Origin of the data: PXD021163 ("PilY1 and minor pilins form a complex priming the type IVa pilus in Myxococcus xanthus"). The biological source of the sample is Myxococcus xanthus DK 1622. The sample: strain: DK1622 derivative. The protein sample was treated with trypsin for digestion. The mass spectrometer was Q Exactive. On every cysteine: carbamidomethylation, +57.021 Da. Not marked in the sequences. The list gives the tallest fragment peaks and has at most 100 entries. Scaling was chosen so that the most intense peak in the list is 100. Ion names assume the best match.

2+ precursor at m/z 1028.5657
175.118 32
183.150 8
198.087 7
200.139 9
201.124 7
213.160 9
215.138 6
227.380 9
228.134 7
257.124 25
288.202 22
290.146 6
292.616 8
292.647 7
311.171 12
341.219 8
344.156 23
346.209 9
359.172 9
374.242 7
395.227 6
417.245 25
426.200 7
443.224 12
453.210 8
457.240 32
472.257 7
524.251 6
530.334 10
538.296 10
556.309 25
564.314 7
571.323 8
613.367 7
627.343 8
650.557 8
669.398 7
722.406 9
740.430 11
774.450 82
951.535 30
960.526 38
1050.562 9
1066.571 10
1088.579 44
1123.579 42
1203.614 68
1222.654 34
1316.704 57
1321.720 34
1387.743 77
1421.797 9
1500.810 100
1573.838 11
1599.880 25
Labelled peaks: 1500.81 (y12), 774.45 (y6), 1387.74 (y11), 1203.61 (y9), 1316.70 (y10), 1088.58 (y8), 960.53 (y7), 457.24 (b4), 175.12 (y1), 556.31 (b5), 257.12 (internal QQ), 417.25 (y3), 1599.88 (y13), 344.16 (internal SQQ), 288.20 (y2), 311.17 (b3-H2O), 443.22 (internal SQQV), 740.43 (b7), 538.30 (b5-H2O), 213.16 (internal VL), 200.14 (internal QV-CO), 341.22 (internal QVL), 201.12 (b2), 669.40 (b6), 228.13 (internal QV), 564.31 (y4)
Proposed sequence: LSQQVLALDQWPLFELR - 0.99
Mods: none; Elemental formula: C96H150N24O26; Cleavages seen: 13 of 16; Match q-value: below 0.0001; Protein match: Non-ribosomal peptide synthase/polyketide synthase (MXAN_4299, Q1D4E9); Precursor neutral mass: 2055.117 Da